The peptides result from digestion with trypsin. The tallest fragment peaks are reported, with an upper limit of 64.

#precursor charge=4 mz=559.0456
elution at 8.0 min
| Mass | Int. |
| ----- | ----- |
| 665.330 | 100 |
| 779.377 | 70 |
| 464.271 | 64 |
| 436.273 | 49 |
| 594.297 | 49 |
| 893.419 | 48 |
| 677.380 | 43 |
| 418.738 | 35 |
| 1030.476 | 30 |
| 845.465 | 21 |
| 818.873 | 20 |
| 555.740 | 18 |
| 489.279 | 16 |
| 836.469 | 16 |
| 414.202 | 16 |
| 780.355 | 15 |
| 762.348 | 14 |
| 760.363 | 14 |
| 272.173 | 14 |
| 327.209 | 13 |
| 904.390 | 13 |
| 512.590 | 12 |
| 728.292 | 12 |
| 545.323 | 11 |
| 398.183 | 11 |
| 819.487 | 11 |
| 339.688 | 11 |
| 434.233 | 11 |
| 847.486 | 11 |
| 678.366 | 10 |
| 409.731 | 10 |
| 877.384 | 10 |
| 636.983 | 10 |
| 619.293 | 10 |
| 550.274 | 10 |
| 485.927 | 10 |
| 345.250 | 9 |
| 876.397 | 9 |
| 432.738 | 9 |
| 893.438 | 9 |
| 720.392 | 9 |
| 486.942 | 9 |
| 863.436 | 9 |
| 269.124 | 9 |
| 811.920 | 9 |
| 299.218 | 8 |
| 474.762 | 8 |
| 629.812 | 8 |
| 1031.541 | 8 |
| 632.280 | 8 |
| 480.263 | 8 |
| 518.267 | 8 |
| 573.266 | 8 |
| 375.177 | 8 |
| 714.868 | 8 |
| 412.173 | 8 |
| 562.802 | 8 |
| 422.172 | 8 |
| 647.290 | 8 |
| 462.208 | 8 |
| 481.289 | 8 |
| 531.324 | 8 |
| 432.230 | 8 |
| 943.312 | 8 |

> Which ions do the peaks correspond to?
y4 594.30
y5 +A 665.33
y6 +N 779.38
y7 +N 893.42
y8 +H 1030.48
b3 +RAV 327.21
b4 +H 464.27
b6 +VN 677.38
b7(2+) +W 432.23
y6-NH3 762.35
y7-NH3 876.40
b8-NH3(2+) 480.26
b14-NH3(2+) 811.92
b15-NH3(2+) 893.44
a3 299.22
a4 436.27

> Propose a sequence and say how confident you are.
RAVHVNWLINHNNAYQQR (0.99)

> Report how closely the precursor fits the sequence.
Expected m/z 559.0426; deviation +5.4 ppm.

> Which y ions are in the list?
y4, y5, y6, y7 and y8.

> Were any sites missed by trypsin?
1; cleavage was missed after R1.

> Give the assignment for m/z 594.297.
What appears at m/z 594.297 is y4, namely the last 4 residues (YQQR), charge 1+.